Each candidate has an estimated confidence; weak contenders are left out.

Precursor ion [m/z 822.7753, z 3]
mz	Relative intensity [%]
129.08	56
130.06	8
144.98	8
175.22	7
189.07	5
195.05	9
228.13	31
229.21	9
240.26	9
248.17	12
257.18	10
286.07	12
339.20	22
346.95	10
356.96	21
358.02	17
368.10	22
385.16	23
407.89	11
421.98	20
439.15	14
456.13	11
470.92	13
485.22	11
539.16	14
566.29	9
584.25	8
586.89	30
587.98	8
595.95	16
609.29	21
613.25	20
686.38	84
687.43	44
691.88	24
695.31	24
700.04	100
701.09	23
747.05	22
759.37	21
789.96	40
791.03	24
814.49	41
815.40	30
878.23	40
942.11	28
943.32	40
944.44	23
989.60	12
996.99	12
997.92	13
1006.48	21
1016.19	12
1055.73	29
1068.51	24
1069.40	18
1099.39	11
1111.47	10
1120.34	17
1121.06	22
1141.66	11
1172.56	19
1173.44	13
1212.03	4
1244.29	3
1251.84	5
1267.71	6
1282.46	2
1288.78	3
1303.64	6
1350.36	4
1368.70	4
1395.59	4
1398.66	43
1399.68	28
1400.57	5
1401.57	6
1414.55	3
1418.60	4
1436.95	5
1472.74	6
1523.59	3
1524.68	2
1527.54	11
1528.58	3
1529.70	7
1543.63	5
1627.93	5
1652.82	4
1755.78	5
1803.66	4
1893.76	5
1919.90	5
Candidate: VKEVQQQVEPETQEKPLTTVR
Chance of being right: 0.99
Formula: C106H180N30O37 | Calculated mass: 2465.3126 Da | Precursor mass error: -3.4 ppm | Cleavages seen: 13 of 20 | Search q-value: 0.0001 | Protein's organism: Xenopus laevis | Neutral mass: 2465.304 Da
Ion assignments:
| m/z | ion |
|---|---|
| 175.22 | y1+ |
| 686.38 | y6+ |
| 814.49 | y7+ |
| 407.89 | y7++ |
| 943.32 | y8+ |
| 1172.56 | y10+ |
| 586.89 | y10++ |
| 1398.66 | y12+ |
| 700.04 | y12++ |
| 878.23 | y15++ |
| 942.11 | y16++ |
| 1006.48 | y17++ |
| 1055.73 | y18++ |
| 1120.34 | y19++ |
| 747.05 | y19+++ |
| 789.96 | y20+++ |
| 228.13 | b2+ |
| 456.13 | b4+ |
| 584.25 | b5+ |
| 356.96 | b6++ |
| 1068.51 | b9+ |
| 1395.59 | b12+ |
| 1523.59 | b13+ |
| 1652.82 | b14+ |
| 257.18 | y2-NH3+ |
| 996.99 | y17-H2O++ |
| 339.20 | b3-H2O+ |
| 439.15 | b4-NH3+ |
| 566.29 | b5-H2O+ |
| 695.31 | b6-NH3+ |
| 687.43 | y6+ 13C |
| 944.44 | y8+ 13C |
| 1069.40 | b9+ 13C |
| 1173.44 | y10+ 13C |
| 1399.68 | y12+ 13C |
| 1524.68 | b13+ 13C |

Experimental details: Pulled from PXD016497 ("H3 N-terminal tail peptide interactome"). The analysed material came from Xenopus laevis. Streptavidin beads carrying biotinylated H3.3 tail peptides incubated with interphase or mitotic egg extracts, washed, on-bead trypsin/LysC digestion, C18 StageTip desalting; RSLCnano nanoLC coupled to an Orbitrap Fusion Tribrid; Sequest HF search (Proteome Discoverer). Sample conditions: material: egg extract; extract: biotinylated H3.3 N-terminal tail peptide pull-down, streptavidin beads. Digestion was done with trypsin. Note that fragmentation was by HCD. Fragment masses are of low resolution, good to about 0.5 m/z.